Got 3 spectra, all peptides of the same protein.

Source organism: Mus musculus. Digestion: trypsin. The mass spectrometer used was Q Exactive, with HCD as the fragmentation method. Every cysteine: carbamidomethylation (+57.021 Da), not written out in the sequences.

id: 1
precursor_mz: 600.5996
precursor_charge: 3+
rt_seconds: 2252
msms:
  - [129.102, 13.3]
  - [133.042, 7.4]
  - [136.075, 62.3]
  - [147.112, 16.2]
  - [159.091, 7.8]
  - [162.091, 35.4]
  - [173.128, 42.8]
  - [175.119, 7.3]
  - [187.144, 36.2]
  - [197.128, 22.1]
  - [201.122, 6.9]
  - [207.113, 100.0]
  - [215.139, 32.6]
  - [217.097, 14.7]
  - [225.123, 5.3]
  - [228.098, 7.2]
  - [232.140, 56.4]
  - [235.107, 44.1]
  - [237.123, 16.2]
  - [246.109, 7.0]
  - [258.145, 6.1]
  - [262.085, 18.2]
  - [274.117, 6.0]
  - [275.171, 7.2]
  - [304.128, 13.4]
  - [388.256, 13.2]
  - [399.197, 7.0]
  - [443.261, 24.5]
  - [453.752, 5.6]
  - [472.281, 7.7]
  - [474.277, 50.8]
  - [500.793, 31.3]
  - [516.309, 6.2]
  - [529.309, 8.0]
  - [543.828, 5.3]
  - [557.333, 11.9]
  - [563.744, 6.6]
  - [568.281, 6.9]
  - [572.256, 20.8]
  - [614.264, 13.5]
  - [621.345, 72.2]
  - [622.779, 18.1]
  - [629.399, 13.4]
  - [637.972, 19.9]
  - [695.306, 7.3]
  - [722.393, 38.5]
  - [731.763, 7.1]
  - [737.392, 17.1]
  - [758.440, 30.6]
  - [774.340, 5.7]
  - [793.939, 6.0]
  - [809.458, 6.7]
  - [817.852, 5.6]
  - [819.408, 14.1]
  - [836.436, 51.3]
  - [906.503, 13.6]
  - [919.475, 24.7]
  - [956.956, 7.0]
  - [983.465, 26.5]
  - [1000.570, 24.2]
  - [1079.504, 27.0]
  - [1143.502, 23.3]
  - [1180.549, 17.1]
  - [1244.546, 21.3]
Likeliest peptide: FSGTYTCM[Oxidation]NTFK[GG]GR
Chance of being right: 0.99
Also possible: none found
Identified fragments:
imm C(cam)	133.04
imm Y	136.08
y1	175.12
a2	207.11
b2-H2O	217.10
internal SGT-H2O	228.10
y2	232.14
b2	235.11
internal SGT	246.11
internal TC	262.09
b3-H2O	274.12
y3	474.28
y8-NH3++	563.74
y8++	572.26
y9-NH3++	614.26
y4	621.35
y9++	622.78
y10-H2O++	695.31
y5	722.39
y12-H2O++	774.34
y13-H2O++	817.85
y6-NH3	819.41
y6	836.44
y7-CH4SO	919.48
y7	983.47
y8-CH4SO	1079.50
y8	1143.50
y9-CH4SO	1180.55
y9	1244.55

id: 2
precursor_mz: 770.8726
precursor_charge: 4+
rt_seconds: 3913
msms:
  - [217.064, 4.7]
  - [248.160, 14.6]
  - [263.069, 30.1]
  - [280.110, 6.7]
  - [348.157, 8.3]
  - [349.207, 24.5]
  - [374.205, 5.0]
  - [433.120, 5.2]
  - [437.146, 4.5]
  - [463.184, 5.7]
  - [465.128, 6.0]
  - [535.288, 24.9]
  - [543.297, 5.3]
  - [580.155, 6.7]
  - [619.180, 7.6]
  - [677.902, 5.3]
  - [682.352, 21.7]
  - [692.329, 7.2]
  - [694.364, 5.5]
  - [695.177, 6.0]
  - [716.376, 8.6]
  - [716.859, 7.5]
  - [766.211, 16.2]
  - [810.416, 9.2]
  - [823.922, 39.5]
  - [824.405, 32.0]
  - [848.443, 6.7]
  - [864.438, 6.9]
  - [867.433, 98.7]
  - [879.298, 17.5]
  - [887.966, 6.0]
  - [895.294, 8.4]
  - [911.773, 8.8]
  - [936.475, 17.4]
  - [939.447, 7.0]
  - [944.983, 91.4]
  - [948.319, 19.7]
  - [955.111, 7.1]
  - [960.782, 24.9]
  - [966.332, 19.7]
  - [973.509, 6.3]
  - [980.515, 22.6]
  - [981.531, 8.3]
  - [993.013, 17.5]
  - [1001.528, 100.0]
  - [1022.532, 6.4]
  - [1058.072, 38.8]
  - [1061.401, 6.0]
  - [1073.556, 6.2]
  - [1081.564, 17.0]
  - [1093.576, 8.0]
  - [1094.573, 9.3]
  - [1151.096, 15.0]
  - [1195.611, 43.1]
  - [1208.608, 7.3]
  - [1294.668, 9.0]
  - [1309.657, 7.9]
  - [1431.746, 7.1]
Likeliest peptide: SLM[Oxidation]DSDDDALLK[GG]SQHVNTLGQFWTTK
Chance of being right: 0.99
Also possible: none found
Identified fragments:
y2	248.16
internal M[Oxidation]D	263.07
b3	348.16
y3	349.21
internal DSDD	433.12
b4	463.18
internal M[Oxidation]DSD	465.13
y4	535.29
y5	682.35
y12++	716.38
y6	810.42
y14++	823.92
y7	867.43
b8	895.29
y23+++	911.77
y15-NH3++	936.48
y15++	944.98
b9-H2O	948.32
y24+++	960.78
b9	966.33
y8	980.52
y16-NH3++	993.01
y16++	1001.53
y17++	1058.07
b10-H2O	1061.40
y9	1081.56
y18++	1093.58
y19++	1151.10
y10	1195.61
y20++	1208.61
y11	1294.67
y22++	1309.66
y12	1431.75

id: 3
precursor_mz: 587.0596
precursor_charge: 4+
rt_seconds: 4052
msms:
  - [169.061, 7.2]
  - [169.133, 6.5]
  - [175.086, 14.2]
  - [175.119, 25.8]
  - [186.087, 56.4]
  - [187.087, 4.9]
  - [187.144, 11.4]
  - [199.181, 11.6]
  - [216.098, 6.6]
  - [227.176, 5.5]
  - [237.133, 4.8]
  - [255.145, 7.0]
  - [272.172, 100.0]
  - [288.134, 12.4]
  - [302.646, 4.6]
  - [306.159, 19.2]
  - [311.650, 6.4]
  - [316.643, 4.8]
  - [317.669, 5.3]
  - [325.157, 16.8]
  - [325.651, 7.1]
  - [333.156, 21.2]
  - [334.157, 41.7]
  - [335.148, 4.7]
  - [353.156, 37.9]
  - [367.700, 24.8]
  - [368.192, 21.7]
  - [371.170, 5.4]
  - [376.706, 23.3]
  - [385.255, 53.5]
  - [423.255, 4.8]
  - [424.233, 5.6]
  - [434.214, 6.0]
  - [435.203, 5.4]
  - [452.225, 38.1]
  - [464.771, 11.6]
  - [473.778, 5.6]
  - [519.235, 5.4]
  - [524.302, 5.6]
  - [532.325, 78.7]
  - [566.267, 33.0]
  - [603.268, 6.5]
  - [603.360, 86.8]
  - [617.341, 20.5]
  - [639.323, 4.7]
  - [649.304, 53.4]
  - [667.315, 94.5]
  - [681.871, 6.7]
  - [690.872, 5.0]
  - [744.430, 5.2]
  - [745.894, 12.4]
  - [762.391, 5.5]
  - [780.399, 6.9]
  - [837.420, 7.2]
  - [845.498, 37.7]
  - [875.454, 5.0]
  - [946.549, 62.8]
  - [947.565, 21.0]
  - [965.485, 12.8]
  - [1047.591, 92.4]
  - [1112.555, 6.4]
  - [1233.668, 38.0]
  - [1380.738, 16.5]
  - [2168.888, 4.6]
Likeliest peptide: SQHVNTLGQFWTTK[GG]AFLPR
Chance of being right: 0.99
Also possible: none found
Identified fragments:
y1	175.12
internal GQ	186.09
b2	216.10
internal HV	237.13
y2-NH3	255.15
y2	272.17
internal WT	288.13
internal FW-CO	306.16
b6-NH3++	325.65
internal GQF	333.16
internal FW	334.16
b3-H2O	335.15
b3	353.16
y3	385.26
y6++	423.26
a4	424.23
b4-H2O	434.21
b4-NH3	435.20
b4	452.23
y7-H2O++	464.77
y7++	473.78
internal GQFW	519.24
y8++	524.30
y4	532.33
b5	566.27
y5	603.36
y9++	617.34
a6	639.32
b6-H2O	649.30
b6	667.32
y10-H2O++	681.87
y10++	690.87
y11-H2O++	745.89
b7-H2O	762.39
b7	780.40
b8	837.42
y6	845.50
y7	946.55
b9	965.49
y8	1047.59
b10	1112.56
y9	1233.67
y10	1380.74

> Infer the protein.
Short-chain dehydrogenase/reductase 3 (Dhrs3, O88876).

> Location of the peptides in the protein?
SLMDSDDDALLKSQHVNTLGQFWTTK (131-156), SQHVNTLGQFWTTKAFLPR (143-161), FSGTYTCMNTFKGR (288-301).

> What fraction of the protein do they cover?
Of 302 residues, they cover 45 (15%).